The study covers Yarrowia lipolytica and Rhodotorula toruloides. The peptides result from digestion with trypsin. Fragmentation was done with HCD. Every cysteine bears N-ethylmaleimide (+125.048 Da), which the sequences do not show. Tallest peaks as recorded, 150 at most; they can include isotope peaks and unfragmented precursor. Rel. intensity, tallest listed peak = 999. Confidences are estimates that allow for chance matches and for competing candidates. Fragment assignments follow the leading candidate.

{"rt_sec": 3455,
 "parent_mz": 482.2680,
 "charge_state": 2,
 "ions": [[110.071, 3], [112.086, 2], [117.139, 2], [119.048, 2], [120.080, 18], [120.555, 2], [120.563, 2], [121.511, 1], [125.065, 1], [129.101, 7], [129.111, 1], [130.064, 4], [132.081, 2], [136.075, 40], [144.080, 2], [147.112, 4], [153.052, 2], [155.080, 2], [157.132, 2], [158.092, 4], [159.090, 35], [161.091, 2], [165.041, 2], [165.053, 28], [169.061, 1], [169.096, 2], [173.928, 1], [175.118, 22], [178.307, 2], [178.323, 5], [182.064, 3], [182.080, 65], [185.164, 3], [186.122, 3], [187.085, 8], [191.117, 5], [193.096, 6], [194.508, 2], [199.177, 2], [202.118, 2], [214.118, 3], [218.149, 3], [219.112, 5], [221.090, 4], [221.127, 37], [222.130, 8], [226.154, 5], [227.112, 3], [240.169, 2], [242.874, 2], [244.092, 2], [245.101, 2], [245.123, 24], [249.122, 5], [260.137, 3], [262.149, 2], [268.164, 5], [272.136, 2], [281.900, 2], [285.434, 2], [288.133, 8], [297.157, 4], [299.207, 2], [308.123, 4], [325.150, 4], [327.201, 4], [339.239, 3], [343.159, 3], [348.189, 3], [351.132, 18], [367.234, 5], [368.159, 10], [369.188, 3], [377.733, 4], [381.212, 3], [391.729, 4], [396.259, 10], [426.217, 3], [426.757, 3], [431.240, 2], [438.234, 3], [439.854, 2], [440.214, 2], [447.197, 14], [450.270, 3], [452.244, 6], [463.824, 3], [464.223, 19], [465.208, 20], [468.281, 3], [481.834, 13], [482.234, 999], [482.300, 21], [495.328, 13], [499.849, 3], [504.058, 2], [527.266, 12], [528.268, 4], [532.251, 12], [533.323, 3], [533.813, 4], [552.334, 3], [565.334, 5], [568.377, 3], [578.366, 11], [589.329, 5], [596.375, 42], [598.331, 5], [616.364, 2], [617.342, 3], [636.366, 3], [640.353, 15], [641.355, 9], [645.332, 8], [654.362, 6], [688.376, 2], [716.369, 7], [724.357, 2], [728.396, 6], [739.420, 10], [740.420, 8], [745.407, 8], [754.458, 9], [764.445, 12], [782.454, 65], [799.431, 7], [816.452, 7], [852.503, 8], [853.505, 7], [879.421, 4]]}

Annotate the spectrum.
m/z 182.080: y1
m/z 368.159: y2
m/z 226.154: b2
m/z 396.259: b4
m/z 495.328: b5
m/z 596.375: b6
m/z 782.454: b7
m/z 391.729: b7 2+
m/z 578.366: b6-H2O
m/z 764.445: b7-H2O
m/z 568.377: a6
m/z 754.458: a7
m/z 268.164: internal PGI
m/z 367.234: internal PGIV
m/z 468.281: internal PGIVT
m/z 654.362: internal PGIVTW
m/z 136.075: Y immonium
m/z 159.090: W immonium

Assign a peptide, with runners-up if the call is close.
- KPGIVTWY: 95%

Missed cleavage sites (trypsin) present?
No missed sites.

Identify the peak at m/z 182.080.
At m/z 182.080 the ion is y1, which denotes the last residue (Y), charge 1+.